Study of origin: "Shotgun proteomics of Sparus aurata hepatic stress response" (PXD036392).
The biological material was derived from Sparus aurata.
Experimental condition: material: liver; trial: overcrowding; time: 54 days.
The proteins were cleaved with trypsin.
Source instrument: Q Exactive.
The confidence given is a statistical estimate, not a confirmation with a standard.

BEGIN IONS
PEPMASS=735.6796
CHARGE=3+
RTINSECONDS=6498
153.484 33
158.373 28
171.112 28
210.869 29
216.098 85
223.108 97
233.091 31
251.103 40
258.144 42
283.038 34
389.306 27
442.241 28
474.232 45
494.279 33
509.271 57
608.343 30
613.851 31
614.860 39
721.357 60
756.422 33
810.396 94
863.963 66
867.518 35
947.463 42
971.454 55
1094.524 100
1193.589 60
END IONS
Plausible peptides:
1. YSQNEAATFVFHSVDFSQK, probability 90%
Formula: C100H141N25O32; Matched intensity: 59%; Bond coverage: 7 of 18; Protein's organism: Sparus aurata; Order not shown by the fragments: Y1-S2, Q3-A7, T8-F9, S13-D15, F16-K19
What each peak is: SQ internal 216.10, a2 223.11, b2-H2O 233.09, b2 251.10, y2-NH3 258.14, y8²⁺ 474.23, y4 509.27, y12²⁺ 721.36, y7 810.40, y8 947.46, y9 1094.52, y10 1193.59